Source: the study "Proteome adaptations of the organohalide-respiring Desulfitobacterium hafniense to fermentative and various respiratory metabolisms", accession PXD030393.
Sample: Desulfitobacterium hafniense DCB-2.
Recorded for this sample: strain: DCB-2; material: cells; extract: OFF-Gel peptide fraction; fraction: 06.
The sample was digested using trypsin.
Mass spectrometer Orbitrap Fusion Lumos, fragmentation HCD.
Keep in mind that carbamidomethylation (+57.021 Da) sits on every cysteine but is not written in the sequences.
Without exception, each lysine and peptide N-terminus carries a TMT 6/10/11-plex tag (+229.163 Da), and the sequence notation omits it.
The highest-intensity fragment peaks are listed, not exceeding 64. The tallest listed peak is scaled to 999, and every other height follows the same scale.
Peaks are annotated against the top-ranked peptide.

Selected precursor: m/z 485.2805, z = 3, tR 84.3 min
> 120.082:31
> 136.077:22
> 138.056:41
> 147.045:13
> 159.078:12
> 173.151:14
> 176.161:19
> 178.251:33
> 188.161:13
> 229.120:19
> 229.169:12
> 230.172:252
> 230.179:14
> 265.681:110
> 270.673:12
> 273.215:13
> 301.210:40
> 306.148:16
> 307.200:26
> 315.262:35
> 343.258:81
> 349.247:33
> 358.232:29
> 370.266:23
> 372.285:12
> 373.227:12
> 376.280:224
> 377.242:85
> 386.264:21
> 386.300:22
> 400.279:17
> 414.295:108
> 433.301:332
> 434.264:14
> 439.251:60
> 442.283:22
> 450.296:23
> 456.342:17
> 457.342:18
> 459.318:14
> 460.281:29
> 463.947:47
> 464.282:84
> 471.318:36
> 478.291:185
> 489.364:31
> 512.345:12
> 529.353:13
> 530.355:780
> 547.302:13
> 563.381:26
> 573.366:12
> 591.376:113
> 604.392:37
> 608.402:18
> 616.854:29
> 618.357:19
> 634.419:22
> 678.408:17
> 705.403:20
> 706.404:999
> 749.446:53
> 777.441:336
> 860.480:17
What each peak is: 376.280 (y1 +K), 433.301 (y2 +G), 530.355 (y3 +P), 265.681 (y3 2+), 377.242 (b1 +F), 478.291 (b2 +T), 591.376 (b3 +L), 706.404 (b4 +D), 777.441 (b5 +A), 512.345 (y3-H2O), 460.281 (b2-H2O), 573.366 (b3-H2O), 860.480 (b6-CH4SO), 349.247 (a1), 450.296 (a2), 563.381 (a3), 678.408 (a4), 749.446 (a5), 463.947 (parent-CH4SO 3+), 229.120 (internal LD), 120.082 (immonium F), 230.172 (whole tag)
Interpretation: FTLDAM(ox)PGK - secure
Mass error: +9.9 ppm
Explained intensity: 77%
Neutral mass: 1452.820 Da
Order taken from the database: none